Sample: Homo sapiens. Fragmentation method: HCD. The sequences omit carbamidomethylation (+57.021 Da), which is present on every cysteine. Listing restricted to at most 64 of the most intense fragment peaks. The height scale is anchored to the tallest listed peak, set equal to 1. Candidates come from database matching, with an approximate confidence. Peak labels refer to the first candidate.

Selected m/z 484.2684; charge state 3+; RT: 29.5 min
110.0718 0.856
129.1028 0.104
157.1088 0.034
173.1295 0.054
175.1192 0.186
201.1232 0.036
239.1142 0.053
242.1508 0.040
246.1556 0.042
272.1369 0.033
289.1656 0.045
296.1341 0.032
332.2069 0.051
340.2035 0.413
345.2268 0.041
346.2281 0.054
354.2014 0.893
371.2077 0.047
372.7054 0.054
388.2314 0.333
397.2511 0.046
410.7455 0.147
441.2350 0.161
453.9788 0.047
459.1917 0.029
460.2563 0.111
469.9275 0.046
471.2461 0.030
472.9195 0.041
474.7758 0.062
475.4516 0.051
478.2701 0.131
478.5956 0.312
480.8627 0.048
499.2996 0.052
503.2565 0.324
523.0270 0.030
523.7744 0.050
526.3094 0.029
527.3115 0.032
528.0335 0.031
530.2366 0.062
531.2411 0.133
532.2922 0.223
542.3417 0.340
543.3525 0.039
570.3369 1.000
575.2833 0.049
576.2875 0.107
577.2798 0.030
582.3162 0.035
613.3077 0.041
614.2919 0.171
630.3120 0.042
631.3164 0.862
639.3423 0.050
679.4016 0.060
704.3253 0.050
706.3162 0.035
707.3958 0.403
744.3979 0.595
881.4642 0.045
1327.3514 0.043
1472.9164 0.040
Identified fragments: y1+ +R 175.1192, y2+ +N 289.1656, y3+ +V 388.2314, y4+ +D 503.2565, y5+ +Q 631.3164, y6+ +L 744.3979, y6++ 372.7054, y7+ +H 881.4642, y7++ 441.2350, b4+ 499.2996, b5+ +A 570.3369, b6+ +H 707.3958, b6++ 354.2014, b7++ +L 410.7455, b8++ +Q 474.7758, b9++ +D 532.2922, y1-H2O+ 157.1088, y2-NH3+ 272.1369, y3-NH3+ 371.2077, y5-H2O+ 613.3077, y5-NH3+ 614.2919, y11-NH3++ 639.3423, b9-NH3++ 523.7744, a5+ 542.3417, a6+ 679.4016, precursor-H2O+++ 478.2701, precursor-NH3+++ 478.5956, internal QL 242.1508, imm H 110.0718
Best candidate: RQLTAHLQDVNR
Chance of being right: 99%
Modified residues: none
Monoisotopic mass: 1449.7801 Da
Intensity explained: 78%
Protein: Dynactin subunit 1 (DCTN1, Q14203)
Order taken from the database: R1-T4
Likely also present: THGYAVNEDDVAR, 3+, precursor 482.89. Ions: b2+ 239.1142, y2+ 246.1556, b3+ 296.1341, y3+ 345.2268, y4+ 460.2563, b5+ 530.2366, y5+ 575.2833, y6+ 704.3253